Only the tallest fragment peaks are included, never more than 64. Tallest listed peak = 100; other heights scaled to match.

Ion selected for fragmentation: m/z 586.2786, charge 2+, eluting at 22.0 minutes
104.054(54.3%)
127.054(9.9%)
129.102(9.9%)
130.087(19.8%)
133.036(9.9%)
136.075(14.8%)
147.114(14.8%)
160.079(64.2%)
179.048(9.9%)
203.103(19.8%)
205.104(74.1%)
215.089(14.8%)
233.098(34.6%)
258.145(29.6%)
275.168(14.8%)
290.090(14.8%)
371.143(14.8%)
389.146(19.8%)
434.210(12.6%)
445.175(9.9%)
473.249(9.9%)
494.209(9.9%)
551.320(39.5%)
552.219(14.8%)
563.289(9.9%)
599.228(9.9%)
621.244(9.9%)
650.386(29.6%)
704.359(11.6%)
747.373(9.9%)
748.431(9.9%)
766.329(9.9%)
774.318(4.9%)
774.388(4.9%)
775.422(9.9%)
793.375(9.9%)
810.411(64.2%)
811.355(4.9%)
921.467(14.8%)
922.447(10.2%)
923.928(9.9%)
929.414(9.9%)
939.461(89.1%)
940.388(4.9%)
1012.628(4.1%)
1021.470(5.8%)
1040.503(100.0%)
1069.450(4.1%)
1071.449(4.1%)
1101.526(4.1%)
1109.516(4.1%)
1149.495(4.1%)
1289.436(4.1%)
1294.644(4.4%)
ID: MTEC(+57.02)VYIQK 99%
PTMs: carbamidomethylation on C4; Formula: C50H82N12O16S2; Calculated monoisotopic mass: 1170.5413 Da; Bonds covered: 7 of 8; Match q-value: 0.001; Species: Cicer arietinum; Observed mass: 1170.543 Da; Stretches of unproven order: Y6-I7
Annotation: {"y8": 1040.503, "y7": 939.461, "a2": 205.104, "y6": 810.411, "immonium M": 104.054, "y4": 551.320, "b2": 233.098, "y2-NH3": 258.145, "y5": 650.386, "y1-NH3": 130.087, "immonium Y": 136.075, "y1": 147.114, "y2": 275.168, "y7-H2O": 921.467, "y7-NH3": 922.447, "y1-H2O": 129.102, "b5": 621.244}

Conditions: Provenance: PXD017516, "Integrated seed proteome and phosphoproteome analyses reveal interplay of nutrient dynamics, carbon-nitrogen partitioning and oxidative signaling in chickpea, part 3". The sample was obtained from Cicer arietinum. Protease for the digest: trypsin. Measured on TripleTOF 6600.